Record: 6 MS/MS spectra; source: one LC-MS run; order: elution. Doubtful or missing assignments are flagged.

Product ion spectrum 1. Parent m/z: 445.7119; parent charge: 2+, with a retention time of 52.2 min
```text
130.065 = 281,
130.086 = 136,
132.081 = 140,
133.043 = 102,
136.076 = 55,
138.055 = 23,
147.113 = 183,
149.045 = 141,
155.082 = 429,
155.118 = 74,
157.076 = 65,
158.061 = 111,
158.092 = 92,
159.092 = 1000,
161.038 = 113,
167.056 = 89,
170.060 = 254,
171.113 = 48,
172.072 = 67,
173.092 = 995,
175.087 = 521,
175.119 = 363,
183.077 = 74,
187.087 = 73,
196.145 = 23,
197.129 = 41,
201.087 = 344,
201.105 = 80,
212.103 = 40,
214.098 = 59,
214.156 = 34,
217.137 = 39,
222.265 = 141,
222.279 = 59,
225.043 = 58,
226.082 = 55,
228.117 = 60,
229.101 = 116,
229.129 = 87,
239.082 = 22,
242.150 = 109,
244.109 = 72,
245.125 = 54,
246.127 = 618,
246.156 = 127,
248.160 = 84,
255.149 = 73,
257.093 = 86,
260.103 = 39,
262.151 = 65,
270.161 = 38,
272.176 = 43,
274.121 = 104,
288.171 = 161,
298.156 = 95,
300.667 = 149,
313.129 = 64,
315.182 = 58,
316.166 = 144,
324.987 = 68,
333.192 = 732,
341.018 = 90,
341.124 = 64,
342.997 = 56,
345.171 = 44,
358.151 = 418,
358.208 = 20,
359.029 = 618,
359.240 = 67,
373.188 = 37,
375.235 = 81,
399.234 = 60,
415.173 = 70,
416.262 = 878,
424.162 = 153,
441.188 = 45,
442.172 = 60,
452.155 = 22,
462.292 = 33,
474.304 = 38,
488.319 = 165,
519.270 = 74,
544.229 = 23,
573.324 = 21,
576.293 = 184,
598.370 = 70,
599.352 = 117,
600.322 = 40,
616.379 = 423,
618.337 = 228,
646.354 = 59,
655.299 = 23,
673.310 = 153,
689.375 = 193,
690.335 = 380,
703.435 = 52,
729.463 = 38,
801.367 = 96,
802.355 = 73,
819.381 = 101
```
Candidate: AENGWWK
Assignment confidence: very high
What each peak is:
130.09: y1-NH3
147.11: y1
159.09: imm(W)
173.09: a2
183.08: b2-H2O
201.09: b2
315.18: y2-H2O
316.17: y2-NH3
333.19: y2
358.15: internal NGW
519.27: y3
544.23: internal NGWW
576.29: y4
673.31: y5-NH3
690.34: y5
801.37: y6-H2O
802.36: y6-NH3
819.38: y6

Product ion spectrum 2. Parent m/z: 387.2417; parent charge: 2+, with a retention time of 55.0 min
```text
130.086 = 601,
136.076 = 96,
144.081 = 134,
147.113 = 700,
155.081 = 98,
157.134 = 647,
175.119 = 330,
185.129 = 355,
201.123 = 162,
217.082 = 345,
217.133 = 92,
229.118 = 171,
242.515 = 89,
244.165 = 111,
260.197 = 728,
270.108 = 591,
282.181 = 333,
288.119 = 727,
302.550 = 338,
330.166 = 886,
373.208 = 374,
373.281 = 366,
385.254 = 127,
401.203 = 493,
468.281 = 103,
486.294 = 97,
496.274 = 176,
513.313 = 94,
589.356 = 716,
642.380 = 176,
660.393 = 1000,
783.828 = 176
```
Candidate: LAESLLK
Assignment confidence: moderate
What each peak is:
130.09: y1-NH3
147.11: y1
157.13: a2
185.13: b2
201.12: internal SL
217.08: internal ES
260.20: y2
270.11: internal AES-H2O
288.12: internal AES
330.17: internal ESL
373.21: a4
373.28: y3
401.20: b4
496.27: b5-H2O
589.36: y5
642.38: y6-H2O
660.39: y6

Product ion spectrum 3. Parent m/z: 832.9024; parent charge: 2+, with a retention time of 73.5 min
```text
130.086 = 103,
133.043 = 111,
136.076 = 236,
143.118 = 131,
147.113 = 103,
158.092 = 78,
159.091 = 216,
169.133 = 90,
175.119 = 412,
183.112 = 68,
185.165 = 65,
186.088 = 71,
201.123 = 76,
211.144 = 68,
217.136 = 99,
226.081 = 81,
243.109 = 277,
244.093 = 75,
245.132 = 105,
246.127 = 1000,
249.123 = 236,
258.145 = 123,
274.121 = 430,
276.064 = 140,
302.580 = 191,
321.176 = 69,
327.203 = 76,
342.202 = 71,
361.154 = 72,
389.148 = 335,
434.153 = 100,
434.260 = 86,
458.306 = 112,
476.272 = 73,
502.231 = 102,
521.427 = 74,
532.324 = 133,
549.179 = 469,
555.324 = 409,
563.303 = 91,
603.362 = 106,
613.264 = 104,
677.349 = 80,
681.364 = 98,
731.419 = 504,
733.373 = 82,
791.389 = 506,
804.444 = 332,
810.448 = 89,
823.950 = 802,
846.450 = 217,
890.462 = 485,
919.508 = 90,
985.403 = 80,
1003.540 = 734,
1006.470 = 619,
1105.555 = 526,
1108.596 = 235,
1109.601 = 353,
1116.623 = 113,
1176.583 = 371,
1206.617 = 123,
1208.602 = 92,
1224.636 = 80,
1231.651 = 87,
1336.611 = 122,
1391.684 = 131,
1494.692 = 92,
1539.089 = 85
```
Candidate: C[Carbamidomethyl]LC[Carbamidomethyl]DILVNNSSIEK
Assignment confidence: very high
What each peak is:
130.09: y1-NH3
133.04: a1
147.11: y1
246.13: a2
258.15: y2-H2O
274.12: b2
327.20: internal LVN
342.20: internal DIL
389.15: internal LC[Carbamidomethyl]D
434.15: b3
476.27: y4
502.23: internal LC[Carbamidomethyl]DI
549.18: b4
563.30: y5
677.35: y6
791.39: y7
890.46: y8
1003.54: y9
1116.62: y10
1231.65: y11
1391.68: y12

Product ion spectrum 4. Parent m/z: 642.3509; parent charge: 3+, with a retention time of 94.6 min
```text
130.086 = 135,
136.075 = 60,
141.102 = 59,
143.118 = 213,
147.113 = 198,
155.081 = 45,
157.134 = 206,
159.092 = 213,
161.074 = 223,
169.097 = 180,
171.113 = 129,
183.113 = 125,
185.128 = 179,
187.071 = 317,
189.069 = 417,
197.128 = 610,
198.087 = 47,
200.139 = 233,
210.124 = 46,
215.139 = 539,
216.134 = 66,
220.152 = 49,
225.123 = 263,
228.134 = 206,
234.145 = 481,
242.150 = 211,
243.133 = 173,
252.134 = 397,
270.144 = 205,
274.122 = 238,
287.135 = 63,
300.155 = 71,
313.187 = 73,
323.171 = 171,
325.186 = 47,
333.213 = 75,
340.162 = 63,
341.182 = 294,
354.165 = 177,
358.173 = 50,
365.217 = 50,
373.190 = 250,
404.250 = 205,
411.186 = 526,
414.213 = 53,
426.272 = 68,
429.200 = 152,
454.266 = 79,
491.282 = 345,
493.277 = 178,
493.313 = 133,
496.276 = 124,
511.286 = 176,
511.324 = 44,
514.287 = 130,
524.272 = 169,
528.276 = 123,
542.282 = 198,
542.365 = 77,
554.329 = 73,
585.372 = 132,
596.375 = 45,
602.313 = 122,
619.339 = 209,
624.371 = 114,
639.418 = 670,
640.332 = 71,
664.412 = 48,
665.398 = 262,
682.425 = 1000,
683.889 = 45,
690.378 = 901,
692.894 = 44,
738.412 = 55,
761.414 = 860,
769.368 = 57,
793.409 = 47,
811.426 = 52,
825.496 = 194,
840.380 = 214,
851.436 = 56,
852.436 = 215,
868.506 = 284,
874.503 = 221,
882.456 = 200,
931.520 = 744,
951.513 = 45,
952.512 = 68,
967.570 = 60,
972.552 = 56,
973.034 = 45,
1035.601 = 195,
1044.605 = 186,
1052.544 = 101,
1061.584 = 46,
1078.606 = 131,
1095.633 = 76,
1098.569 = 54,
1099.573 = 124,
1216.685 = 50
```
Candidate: no reliable match

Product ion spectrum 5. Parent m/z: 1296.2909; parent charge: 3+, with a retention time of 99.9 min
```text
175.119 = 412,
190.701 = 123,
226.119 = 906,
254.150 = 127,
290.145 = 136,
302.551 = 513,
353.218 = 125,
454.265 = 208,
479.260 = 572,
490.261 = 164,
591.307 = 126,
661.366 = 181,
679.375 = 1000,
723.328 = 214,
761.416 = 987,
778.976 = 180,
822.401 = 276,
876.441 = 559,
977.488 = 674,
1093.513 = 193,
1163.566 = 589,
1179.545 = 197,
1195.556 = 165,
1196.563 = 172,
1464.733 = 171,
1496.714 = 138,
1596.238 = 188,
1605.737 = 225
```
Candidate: no reliable match

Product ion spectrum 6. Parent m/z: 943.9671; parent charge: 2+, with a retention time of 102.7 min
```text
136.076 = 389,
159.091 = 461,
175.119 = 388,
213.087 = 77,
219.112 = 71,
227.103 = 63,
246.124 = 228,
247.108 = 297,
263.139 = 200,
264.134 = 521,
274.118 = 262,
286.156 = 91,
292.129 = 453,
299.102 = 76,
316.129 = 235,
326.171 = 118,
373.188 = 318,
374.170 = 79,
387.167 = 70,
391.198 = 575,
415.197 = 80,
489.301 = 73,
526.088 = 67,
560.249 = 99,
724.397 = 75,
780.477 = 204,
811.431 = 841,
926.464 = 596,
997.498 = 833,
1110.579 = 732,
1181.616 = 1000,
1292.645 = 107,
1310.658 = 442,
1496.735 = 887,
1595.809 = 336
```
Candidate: no peptide assigned

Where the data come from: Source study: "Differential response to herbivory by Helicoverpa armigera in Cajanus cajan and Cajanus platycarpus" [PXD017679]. The sample analysed here came from Cajanus cajan. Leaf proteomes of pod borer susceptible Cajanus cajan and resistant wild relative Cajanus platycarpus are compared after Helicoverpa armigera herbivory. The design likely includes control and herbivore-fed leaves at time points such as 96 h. Conditions of this sample: material: leaf. Enzyme used for proteolysis: trypsin. Instrument of acquisition: Q Exactive HF.